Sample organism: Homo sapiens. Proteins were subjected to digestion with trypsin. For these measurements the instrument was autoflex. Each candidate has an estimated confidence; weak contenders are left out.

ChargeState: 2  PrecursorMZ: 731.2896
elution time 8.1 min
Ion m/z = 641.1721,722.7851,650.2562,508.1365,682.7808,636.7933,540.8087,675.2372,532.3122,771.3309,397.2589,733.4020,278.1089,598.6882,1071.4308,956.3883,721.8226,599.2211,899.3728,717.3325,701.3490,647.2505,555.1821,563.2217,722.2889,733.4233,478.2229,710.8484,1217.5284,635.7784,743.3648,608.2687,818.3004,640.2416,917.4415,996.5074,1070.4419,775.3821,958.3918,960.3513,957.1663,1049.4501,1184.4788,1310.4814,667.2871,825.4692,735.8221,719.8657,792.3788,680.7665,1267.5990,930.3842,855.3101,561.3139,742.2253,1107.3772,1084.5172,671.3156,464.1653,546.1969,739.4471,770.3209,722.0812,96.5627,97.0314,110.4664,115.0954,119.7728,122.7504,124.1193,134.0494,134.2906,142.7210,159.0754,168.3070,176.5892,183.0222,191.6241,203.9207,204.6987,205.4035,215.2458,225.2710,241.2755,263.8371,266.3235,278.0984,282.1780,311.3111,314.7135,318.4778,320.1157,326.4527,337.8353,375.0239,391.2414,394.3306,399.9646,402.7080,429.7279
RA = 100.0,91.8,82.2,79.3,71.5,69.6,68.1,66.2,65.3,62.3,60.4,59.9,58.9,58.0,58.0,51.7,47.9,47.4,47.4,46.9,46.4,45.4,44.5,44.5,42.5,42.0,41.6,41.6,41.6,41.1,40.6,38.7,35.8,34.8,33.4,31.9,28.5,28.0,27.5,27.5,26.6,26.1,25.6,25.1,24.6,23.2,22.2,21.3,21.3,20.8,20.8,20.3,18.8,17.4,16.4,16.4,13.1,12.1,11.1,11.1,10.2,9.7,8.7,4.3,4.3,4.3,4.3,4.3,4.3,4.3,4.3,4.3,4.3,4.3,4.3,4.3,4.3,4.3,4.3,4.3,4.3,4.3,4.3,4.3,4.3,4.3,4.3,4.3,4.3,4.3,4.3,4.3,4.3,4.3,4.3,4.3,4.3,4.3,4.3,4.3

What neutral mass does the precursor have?
Taking the proton mass 1.00728 off the m/z and then multiplying by 2 gives 1460.565 Da.

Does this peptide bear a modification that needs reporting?
No reportable modification.

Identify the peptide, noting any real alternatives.
YNNNGEYEESSR
Certainty: confident, 99%

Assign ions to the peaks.
* 722.79 = precursor-NH3++
* 675.24 = b6-NH3
* 278.11 = b2
* 956.39 = y8
* 899.37 = y7
* 563.22 = b5
* 722.29 = precursor-H2O++
* 478.22 = y4
* 1070.44 = y9
* 1184.48 = y10
* 855.31 = b7
* 546.20 = b5-NH3
* 770.32 = y6

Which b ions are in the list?
b2, b5 and b7.

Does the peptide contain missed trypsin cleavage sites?
None were missed.